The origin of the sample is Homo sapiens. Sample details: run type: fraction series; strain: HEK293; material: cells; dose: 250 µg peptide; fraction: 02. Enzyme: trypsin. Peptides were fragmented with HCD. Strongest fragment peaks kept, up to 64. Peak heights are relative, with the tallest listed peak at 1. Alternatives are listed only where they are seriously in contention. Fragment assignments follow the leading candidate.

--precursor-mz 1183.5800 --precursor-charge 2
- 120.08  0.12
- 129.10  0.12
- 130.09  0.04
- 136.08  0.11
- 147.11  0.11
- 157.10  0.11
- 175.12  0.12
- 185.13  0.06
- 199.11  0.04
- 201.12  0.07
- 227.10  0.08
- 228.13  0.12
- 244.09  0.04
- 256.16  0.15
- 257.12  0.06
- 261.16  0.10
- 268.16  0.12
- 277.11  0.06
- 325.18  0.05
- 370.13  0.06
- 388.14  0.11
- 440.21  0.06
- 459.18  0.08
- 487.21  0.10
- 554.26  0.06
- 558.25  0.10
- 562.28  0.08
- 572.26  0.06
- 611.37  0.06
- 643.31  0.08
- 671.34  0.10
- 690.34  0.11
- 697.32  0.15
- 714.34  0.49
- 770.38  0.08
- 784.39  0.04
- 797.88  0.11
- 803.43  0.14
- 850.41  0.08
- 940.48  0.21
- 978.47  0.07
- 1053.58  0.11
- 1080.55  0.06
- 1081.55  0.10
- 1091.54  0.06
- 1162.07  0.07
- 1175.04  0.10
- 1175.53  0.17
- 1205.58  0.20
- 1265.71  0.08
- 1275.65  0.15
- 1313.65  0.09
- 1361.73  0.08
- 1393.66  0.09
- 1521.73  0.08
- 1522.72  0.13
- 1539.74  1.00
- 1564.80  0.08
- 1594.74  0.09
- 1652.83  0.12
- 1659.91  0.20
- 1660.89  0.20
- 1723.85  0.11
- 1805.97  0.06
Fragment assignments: y(1) (147.11); y(5) (562.28); y(6) (690.34); y(7) (803.43); y(8) (940.48); y(9) (1053.58); y(11) (1313.65); y(13) (1539.74); y(13)++ (770.38); y(14) (1652.83); y(15) (1723.85); b(1) (157.10); b(2) (256.16); b(6) (643.31); b(7) (714.34); y(1)-NH3 (130.09); y(13)-H2O (1521.73); y(13)-NH3 (1522.72); b(3)-H2O (325.18); b(4)-H2O (440.21); b(7)-NH3 (697.32); a(1) (129.10); int AL (185.13); int PE-CO (199.11); int PE (227.10); int GQA (257.12); int SDGQ (388.14)
Putative IDs: {"(+43.01)-LVSDGQALPEMEIHLQTNAEK": "99%"}
Modifications: carbamylation on the N-terminus
Molecular formula: C100H164N28O36S
Bond coverage: 12 of 20
Protein match: Heat shock protein 75 kDa, mitochondrial (TRAP1, Q12931)
Taxon: Homo sapiens